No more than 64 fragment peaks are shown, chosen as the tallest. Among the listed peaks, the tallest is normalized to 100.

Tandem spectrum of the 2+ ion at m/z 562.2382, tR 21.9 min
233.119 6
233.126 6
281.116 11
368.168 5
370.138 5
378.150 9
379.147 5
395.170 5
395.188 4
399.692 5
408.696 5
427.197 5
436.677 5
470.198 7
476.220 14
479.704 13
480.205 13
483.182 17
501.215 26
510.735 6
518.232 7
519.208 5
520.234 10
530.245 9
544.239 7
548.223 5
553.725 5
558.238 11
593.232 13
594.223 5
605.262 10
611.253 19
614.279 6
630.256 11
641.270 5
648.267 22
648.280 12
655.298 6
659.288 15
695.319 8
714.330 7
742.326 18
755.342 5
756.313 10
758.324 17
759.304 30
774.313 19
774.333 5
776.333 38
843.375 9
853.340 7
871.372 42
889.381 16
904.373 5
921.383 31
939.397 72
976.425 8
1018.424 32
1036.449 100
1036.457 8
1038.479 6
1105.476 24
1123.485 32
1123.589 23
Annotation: 1036.449: y8 | 939.397: y7 | 776.333: y6 | 1123.485: precursor | 1018.424: y8-H2O | 921.383: y7-H2O | 759.304: y6-NH3 | 501.215: y4-H2O | 648.267: y5 | 742.326: b6 | 758.324: y6-H2O | 476.220: b4 | 480.205: b8 2+ M+1 | 479.704: b8 2+ | 558.238: internal YQEH | 630.256: y5-H2O | 281.116: y2 | 605.262: b5 | 843.375: b7 | 470.198: y7 2+ | 518.232: internal PYQE | 714.330: a6 | 553.725: precursor-NH3 2+ | 395.170: internal QEH
Candidate peptides:
  SPYQEHTDF [0.99]
Modified residues: none
Formula: C50H66N12O18
Explained intensity: 59%
Backbone bonds with an ion: 8 of 8
Neutral mass: 1122.462 Da
Specificity: one end was not made by the enzyme

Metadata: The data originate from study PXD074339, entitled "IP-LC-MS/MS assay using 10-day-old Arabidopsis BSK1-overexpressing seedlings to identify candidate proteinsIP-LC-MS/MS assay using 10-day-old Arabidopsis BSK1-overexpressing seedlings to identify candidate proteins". The biological material was derived from Arabidopsis thaliana. Digested with trypsin. Instrument: timsTOF Pro (fragmentation by CID).